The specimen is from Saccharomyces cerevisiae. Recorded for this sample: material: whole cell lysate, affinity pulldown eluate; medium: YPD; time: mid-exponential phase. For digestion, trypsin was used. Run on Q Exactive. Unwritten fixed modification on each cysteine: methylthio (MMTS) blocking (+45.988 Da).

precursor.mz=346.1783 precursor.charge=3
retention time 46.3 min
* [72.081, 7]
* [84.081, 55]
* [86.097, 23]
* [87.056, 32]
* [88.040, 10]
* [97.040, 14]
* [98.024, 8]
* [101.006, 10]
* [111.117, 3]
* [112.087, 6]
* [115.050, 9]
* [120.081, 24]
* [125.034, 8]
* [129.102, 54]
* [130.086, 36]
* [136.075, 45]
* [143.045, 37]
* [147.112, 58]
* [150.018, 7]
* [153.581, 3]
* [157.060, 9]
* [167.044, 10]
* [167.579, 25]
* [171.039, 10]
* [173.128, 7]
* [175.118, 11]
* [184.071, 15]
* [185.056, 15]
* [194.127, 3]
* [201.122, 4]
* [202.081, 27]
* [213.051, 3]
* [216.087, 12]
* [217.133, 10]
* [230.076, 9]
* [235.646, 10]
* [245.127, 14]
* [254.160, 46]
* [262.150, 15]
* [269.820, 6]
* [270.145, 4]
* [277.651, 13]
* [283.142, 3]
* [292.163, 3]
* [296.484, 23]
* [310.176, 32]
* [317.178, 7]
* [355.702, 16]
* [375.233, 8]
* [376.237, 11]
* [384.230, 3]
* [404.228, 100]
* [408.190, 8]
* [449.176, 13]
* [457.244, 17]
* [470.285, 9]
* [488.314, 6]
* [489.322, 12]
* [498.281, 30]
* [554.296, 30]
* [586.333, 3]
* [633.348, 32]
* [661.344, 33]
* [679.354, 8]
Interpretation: NDPRPFYK
Est. probability: 99%
Alternative assignments: none close
Modified residues: none | Calculated mass: 1035.5138 Da | Error: -0.7 ppm | Share of listed intensity explained: 57% | Bonds covered: 6 of 7 | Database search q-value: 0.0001 | Protein match: Probable glucose transporter HXT5 (HXT5, P38695) | Position in protein: 578-585 | Species: Saccharomyces cerevisiae | Measured neutral mass: 1035.513 Da
Fragment ions:
* [72.081, 7] ?
* [84.081, 55] imm(K-NH3)
* [86.097, 23] ?
* [87.056, 32] a1
* [88.040, 10] imm(D)
* [97.040, 14] ?
* [98.024, 8] ?
* [101.006, 10] ?
* [111.117, 3] ?
* [112.087, 6] imm(R-NH3)
* [115.050, 9] ?
* [120.081, 24] imm(F)
* [125.034, 8] ?
* [129.102, 54] y1-H2O
* [130.086, 36] y1-NH3
* [136.075, 45] imm(Y)
* [143.045, 37] ?
* [147.112, 58] y1
* [150.018, 7] ?
* [153.581, 3] ?
* [157.060, 9] ?
* [167.044, 10] ?
* [167.579, 25] ?
* [171.039, 10] ?
* [173.128, 7] ?
* [175.118, 11] ?
* [184.071, 15] ?
* [185.056, 15] ?
* [194.127, 3] ?
* [201.122, 4] ?
* [202.081, 27] a2
* [213.051, 3] b2-NH3
* [216.087, 12] ?
* [217.133, 10] ?
* [230.076, 9] b2
* [235.646, 10] ?
* [245.127, 14] ?
* [254.160, 46] ?
* [262.150, 15] ?
* [269.820, 6] y6 3+
* [270.145, 4] ?
* [277.651, 13] y4 2+
* [283.142, 3] ?
* [292.163, 3] y2-H2O
* [296.484, 23] ?
* [310.176, 32] y2
* [317.178, 7] ?
* [355.702, 16] y5 2+
* [375.233, 8] ?
* [376.237, 11] ?
* [384.230, 3] ?
* [404.228, 100] y6 2+
* [408.190, 8] internal PFY
* [449.176, 13] ?
* [457.244, 17] y3
* [470.285, 9] ?
* [488.314, 6] ?
* [489.322, 12] ?
* [498.281, 30] internal PRPF
* [554.296, 30] y4
* [586.333, 3] ?
* [633.348, 32] ?
* [661.344, 33] internal PRPFY
* [679.354, 8] ?